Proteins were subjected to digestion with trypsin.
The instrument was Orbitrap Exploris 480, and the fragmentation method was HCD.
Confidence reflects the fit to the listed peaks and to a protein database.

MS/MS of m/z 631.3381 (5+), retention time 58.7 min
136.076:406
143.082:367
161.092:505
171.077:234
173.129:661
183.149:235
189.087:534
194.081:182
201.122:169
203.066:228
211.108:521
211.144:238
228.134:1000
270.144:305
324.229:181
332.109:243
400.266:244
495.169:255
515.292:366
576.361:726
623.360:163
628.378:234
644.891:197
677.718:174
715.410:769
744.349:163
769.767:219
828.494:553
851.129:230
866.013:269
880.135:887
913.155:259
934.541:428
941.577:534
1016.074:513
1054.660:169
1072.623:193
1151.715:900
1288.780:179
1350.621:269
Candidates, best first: {"VQSTVSDEYIYHETLVHPLLLSLDK(fo)PK": 0.80, "VQSTVSDEYIYHETLVHPLLLSLDKPK(fo)": 0.05}
These differ only in where the modification sits.
Annotation for the leading candidate:
ion	m/z
imm Y	136.08
int ST-28	161.09
int ST-18	171.08
int PL-28	183.15
int ST	189.09
int SD	203.07
b2-17	211.11
int PL	211.14
b2	228.13
int PLL	324.23
y3	400.27
b5	515.29
y10^2+	576.36
y16^3+	623.36
y5	628.38
y11^2+	644.89
y17^3+	677.72
y6	715.41
y19^3+	769.77
y7	828.49
y21^3+	851.13
y15^2+	866.01
b23^3+	880.14
y23^3+	913.16
y16^2+	934.54
y8	941.58
y17^2+	1016.07
y9	1054.66
y18^2+	1072.62
y10	1151.72
y11	1288.78